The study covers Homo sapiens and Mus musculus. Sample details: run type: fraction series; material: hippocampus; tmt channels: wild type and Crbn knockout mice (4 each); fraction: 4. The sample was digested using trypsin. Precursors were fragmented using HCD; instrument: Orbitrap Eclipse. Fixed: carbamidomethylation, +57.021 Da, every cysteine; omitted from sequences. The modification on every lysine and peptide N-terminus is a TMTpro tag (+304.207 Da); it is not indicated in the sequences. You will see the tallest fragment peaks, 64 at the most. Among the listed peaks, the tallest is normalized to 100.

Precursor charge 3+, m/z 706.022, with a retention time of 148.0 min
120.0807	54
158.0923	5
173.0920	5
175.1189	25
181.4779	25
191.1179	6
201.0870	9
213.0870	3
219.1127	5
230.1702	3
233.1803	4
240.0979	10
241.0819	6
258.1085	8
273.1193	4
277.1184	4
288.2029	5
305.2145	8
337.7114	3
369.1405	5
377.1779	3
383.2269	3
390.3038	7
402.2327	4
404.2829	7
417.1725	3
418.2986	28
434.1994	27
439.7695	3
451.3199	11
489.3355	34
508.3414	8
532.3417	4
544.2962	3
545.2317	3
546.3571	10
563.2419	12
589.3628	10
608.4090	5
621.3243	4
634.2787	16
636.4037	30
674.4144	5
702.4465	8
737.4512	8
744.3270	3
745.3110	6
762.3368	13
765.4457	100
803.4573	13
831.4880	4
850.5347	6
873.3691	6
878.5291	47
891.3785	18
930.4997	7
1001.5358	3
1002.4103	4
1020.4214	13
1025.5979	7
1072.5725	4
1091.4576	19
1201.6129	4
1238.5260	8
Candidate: LAFELFAEEQAEGSDR - very high
Mods: only the fixed ones
Elemental formula: C87[13C]7H143N21[15N]2O32
Theoretical neutral mass: 2115.0445 Da
Cleavages seen: 14 of 15
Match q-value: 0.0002
Species: Mus musculus
Residues whose order the peaks leave open: S14-D15
Marked peaks: 175.1189 -> y1, 377.1779 -> y3, 434.1994 -> y4, 563.2419 -> y5, 634.2787 -> y6, 762.3368 -> y7, 891.3785 -> y8, 1020.4214 -> y9, 1091.4576 -> y10, 1238.5260 -> y11, 418.2986 -> b1, 489.3355 -> b2, 636.4037 -> b3, 765.4457 -> b4, 878.5291 -> b5, 1025.5979 -> b6, 158.0923 -> y1-NH3, 273.1193 -> y2-NH3, 417.1725 -> y4-NH3, 545.2317 -> y5-H2O, 744.3270 -> y7-H2O, 745.3110 -> y7-NH3, 873.3691 -> y8-H2O, 1002.4103 -> y9-H2O, 390.3038 -> a1, 608.4090 -> a3, 737.4512 -> a4, 850.5347 -> a5, 173.0920 -> internal-AE-CO, 191.1179 -> internal-AF-CO, 201.0870 -> internal-AE, 219.1127 -> internal-AF, 240.0979 -> internal-EQ-H2O, 258.1085 -> internal-EQ, 277.1184 -> internal-FE, 120.0807 -> immonium F, 305.2145 -> tag ion